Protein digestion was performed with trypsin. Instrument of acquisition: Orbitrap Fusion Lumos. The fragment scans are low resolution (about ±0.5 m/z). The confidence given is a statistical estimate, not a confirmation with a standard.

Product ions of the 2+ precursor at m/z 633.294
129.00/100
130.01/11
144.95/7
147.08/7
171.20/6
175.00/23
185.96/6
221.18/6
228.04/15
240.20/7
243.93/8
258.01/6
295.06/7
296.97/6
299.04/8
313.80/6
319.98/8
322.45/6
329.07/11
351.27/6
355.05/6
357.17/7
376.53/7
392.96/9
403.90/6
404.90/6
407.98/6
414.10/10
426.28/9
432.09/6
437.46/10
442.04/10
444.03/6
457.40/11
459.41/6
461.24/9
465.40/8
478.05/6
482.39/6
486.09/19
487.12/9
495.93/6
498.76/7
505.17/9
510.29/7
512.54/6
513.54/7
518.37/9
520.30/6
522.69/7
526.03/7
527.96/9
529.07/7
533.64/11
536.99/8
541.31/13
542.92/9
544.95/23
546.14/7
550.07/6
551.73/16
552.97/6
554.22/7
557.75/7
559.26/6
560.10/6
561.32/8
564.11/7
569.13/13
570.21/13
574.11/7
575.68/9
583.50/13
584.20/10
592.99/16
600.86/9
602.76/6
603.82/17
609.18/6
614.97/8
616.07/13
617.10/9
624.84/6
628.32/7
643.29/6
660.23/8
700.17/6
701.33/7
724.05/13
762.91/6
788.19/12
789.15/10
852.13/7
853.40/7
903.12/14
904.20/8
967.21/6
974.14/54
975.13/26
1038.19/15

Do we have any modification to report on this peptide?
Yes. The peptide carries the following: oxidation on M10.

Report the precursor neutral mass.
Neutral mass: 1264.573 Da; formula: (m/z − 1.00728) × 2.

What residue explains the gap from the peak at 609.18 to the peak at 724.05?
Gap of 114.87 observed, consistent with residue mass 115.03 for aspartate (D).

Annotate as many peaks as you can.
y1	175.00
b2	228.04
y9	1038.19
y6	724.05
b4	414.10
y3	392.96
b3	299.04
y7	852.13
y8	967.21
y5	609.18

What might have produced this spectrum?
VKADQDSEAM[+15.9949]R
Posterior probability: 99%
Not ruled out: none found

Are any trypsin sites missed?
1 altogether: after K2.

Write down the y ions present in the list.
y1, y3, y5, y6, y7, y8 and y9.

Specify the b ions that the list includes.
b2, b3 and b4.

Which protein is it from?
Talin-2 (TLN2, Q9Y4G6), residues 2445 to 2455.